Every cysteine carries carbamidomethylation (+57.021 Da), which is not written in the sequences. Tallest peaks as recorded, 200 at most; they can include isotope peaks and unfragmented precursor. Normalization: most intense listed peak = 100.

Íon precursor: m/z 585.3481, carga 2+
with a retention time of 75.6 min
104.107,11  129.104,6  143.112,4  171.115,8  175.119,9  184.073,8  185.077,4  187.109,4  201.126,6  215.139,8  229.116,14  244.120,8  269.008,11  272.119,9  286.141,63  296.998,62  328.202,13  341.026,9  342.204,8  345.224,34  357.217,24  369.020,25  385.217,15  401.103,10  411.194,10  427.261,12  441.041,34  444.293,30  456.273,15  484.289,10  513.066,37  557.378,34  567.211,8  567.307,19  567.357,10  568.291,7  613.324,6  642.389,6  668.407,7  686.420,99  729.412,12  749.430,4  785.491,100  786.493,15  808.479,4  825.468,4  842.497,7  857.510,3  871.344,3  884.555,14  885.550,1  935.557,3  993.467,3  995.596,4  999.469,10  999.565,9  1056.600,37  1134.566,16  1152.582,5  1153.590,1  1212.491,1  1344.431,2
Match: LGDVVEIVGLR
How sure: 99%
Also possible: n/a
PTMs: none; Chemical formula: C52H92N14O16; Precursor mass error: +0.1 ppm; Intensity explained: 52%; Bonds covered: 9 of 10; Precursor neutral mass: 1168.682 Da
Assignments: 785.49 y7; 686.42 y6; 286.14 b3; 1056.60 y10; 345.22 y3; 557.38 y5; 444.29 y4; 786.49 y7 isotope; 884.56 y8; 328.20 y3-NH3; 427.26 y4-NH3; 175.12 y1; 999.57 y9; 342.20 internal-VEI; 171.12 b2; 668.41 y6-H2O; 613.32 b6; 995.60 b10; 825.47 b8; 885.55 y8 isotope

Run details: Conditions of this sample: organism: Physcomitrella patens. Digestion protease: trypsin. The data come from TripleTOF 5600.